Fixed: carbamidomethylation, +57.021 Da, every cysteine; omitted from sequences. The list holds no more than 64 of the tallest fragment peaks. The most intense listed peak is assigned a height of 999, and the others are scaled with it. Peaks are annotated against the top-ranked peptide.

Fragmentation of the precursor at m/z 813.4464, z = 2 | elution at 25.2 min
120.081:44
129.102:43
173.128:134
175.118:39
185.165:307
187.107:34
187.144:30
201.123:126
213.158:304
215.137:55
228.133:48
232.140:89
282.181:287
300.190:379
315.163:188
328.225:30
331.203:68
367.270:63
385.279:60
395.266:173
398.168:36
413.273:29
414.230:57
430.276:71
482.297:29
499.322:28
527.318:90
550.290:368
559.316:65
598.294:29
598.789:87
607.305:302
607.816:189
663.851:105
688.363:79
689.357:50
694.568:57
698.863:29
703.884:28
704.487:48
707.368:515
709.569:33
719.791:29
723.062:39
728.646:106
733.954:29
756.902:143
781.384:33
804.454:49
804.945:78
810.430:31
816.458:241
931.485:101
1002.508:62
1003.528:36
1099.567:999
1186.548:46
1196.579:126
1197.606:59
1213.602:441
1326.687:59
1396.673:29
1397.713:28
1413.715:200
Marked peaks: 175.118 (y1 +R), 232.140 (y2 +G), 331.203 (y3 +V), 430.276 (y4 +V), 559.316 (y5 +E), 688.363 (y6 +E), 816.458 (y7 +K), 931.485 (y8 +D), 1002.508 (y9 +A), 1099.567 (y10 +P), 550.290 (y10++), 1213.602 (y11 +N), 607.305 (y11++), 1326.687 (y12 +I), 663.851 (y12++), 1413.715 (y13 +S), 707.368 (y13++), 756.902 (y14++ +V), 213.158 (b2 +IV), 300.190 (b3 +S), 413.273 (b4 +I), 527.318 (b5 +N), 810.430 (b8 +PAD), 1196.579 (y11-NH3), 598.294 (y11-H2O++), 598.789 (y11-NH3++), 1396.673 (y13-NH3), 698.863 (y13-NH3++), 282.181 (b3-H2O), 395.266 (b4-H2O), 689.357 (b13-NH3++), 185.165 (a2), 385.279 (a4), 499.322 (a5), 804.454 (prec-H2O++), 804.945 (prec-NH3++), 173.128 (int(SI-CO)), 187.107 (int(VS)), 201.123 (int(SI)), 228.133 (int(IN)), 315.163 (int(SIN)), 414.230 (int(VSIN))
Putative IDs:
  IVSINPADKEEVVGR	99%
PTMs: none
Chemical formula: C70H120N20O24
Matched intensity: 86%
Backbone bonds with an ion: 14 of 14
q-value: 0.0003
Protein match: 1-pyrroline-5-carboxylate dehydrogenase 2 (putC, P94391)
Protein positions: 52-66
Taxon: Bacillus subtilis
Residues whose order the peaks leave open: none

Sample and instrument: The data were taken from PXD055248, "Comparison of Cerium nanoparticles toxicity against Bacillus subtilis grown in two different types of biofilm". Sample species: Bacillus subtilis. Sample conditions: strain: NCIB3610. Digest: trypsin. Tandem mass spectra were obtained on Q Exactive.